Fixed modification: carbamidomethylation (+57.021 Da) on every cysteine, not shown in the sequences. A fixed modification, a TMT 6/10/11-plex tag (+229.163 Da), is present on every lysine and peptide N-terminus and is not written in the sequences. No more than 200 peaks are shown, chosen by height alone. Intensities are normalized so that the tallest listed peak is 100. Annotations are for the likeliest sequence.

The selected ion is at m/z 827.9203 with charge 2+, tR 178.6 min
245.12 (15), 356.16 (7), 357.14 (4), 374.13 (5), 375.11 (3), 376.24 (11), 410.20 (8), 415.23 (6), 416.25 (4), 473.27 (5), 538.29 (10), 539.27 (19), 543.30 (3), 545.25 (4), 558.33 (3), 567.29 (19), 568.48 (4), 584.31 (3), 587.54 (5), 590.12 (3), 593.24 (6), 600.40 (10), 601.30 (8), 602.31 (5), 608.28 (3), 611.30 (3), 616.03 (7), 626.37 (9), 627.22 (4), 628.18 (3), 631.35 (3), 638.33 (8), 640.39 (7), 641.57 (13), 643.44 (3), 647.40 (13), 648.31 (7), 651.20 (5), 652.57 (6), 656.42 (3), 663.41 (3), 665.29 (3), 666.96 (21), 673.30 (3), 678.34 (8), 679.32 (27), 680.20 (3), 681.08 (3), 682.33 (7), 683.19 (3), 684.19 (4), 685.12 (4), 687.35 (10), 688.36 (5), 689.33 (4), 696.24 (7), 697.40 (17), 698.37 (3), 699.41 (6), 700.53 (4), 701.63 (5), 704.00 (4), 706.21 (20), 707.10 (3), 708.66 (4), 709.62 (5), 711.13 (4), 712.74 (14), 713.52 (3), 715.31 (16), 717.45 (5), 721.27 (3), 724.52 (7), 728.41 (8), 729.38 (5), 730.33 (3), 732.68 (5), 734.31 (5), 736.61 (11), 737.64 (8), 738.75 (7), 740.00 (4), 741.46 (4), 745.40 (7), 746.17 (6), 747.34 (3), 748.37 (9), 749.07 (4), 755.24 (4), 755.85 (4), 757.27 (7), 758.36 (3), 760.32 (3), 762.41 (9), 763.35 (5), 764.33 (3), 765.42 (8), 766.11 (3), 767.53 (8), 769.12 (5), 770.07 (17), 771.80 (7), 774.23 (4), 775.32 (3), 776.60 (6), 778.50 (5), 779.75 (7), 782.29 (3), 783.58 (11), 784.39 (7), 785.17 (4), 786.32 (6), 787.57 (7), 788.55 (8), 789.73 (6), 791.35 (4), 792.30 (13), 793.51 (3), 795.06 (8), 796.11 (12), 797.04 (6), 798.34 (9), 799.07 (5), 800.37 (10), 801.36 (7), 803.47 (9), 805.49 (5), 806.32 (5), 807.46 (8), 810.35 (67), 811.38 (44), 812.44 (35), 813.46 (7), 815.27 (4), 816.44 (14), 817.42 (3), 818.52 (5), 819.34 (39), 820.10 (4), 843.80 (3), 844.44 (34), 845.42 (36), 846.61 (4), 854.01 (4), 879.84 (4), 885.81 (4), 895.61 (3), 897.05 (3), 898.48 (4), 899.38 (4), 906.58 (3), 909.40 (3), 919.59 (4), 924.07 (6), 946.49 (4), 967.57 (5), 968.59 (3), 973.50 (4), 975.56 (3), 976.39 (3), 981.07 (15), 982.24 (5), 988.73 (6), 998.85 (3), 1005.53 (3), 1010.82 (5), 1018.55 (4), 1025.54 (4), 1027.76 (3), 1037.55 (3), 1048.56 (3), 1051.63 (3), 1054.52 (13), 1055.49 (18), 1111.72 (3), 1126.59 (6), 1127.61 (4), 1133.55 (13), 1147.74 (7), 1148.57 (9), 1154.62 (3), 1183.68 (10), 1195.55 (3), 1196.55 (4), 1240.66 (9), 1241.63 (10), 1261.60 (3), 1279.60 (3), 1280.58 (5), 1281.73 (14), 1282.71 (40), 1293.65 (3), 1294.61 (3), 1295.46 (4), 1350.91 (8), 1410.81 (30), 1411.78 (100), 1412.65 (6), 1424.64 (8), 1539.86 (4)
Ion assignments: 245.12 (y2), 356.16 (y3-H2O), 374.13 (y3), 473.27 (y4), 545.25 (b3), 584.31 (y5-NH3), 601.30 (y5), 697.40 (y6-NH3), 698.37 (y6-NH3 iso1), 816.44 (a6), 819.34 (parent-H2O 2+), 844.44 (b6), 1054.52 (b8), 1279.60 (y12-NH3), 1281.73 (b10), 1410.81 (b11)
Likeliest peptide: EGEEGLPLQVEPE
Reliability: 99%
Elemental formula: C69[13C]4H116N15[15N]O27
Monoisotopic mass: 1653.8300 Da
Precursor error: -2.4 ppm
Backbone bonds with an ion: 6 of 12
From protein: RNA helicase (Mov10, A6K3P8)
Protein positions: 987-999
Measured neutral mass: 1653.826 Da

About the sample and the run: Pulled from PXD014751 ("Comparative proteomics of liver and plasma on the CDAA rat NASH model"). The specimen is from Rattus norvegicus. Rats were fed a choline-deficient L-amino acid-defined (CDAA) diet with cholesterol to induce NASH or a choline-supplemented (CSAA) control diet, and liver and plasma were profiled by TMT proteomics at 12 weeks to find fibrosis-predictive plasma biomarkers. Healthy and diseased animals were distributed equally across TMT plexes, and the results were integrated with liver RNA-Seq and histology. Recorded for this sample: strain: Han Wistar (RjHan:WI); time: 12 weeks on diet; diet: CDAA and CSAA animals mixed in one TMT plex. Protease: trypsin. Spectra were acquired by CID fragmentation; the instrument was Orbitrap Fusion Lumos. The fragment scans are low resolution (about ±0.5 m/z).